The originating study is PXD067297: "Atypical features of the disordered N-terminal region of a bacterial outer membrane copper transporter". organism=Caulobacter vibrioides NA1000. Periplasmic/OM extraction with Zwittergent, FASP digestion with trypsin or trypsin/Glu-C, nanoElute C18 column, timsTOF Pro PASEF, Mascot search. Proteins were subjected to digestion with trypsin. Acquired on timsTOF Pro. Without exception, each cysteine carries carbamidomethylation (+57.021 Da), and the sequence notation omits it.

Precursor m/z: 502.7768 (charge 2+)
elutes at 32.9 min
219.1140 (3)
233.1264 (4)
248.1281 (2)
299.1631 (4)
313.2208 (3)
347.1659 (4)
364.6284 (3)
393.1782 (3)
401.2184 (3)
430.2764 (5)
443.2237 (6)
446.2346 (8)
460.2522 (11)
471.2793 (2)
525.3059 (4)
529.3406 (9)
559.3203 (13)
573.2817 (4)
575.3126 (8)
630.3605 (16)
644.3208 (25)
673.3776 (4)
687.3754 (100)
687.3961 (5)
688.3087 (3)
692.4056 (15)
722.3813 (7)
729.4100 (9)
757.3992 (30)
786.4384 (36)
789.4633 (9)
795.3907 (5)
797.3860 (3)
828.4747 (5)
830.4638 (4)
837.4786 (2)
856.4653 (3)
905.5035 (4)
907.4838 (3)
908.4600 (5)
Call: AFVGAVLGDR (0.99)
Molecular formula: C45H73N13O13 | Theoretical neutral mass: 1003.5451 Da | Precursor error: -6.0 ppm | Intensity explained: 50% | Cleavages seen: 6 of 9 | Protein: D,D-heptose 1,7-bisphosphate phosphatase (CCNA_03731, A0A0H3CCB7) | Location: 167-176 | Measured neutral mass: 1003.539 Da
Labelled peaks:
- b2, 219.1140
- y3, 347.1659
- y4-NH3, 443.2237
- b5, 446.2346
- y4, 460.2522
- y5, 559.3203
- y6, 630.3605
- y7, 687.3754
- y8, 786.4384